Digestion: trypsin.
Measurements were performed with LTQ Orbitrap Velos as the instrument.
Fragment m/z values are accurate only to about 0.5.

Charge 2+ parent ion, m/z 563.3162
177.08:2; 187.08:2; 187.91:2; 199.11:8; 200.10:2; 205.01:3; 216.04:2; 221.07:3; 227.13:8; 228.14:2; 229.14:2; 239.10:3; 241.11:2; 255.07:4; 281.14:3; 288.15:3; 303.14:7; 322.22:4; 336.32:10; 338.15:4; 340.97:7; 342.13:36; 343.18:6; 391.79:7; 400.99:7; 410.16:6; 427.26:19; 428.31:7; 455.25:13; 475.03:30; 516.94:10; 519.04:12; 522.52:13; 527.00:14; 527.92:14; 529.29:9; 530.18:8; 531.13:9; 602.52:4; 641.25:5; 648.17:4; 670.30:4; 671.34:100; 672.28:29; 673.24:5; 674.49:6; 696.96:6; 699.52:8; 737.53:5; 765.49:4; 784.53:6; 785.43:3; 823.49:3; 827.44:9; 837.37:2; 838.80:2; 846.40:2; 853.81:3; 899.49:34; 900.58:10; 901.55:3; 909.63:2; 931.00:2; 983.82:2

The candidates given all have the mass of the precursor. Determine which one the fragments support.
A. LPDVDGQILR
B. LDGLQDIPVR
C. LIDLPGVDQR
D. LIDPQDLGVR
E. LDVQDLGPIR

Final answer: C, LIDLPGVDQR. b and y ions matched in the spectrum: 4 for A, 2 for B, 11 for C, 4 for D and 4 for E.

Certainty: 99%
Identified fragments:
199.11 a2
227.13 b2
303.14 y2
336.32 y6(2+)
342.13 b3
427.26 a4
455.25 b4
671.34 y6
672.28 y6 13C
784.53 y7
785.43 y7 13C
823.49 b8
899.49 y8
900.58 y8 13C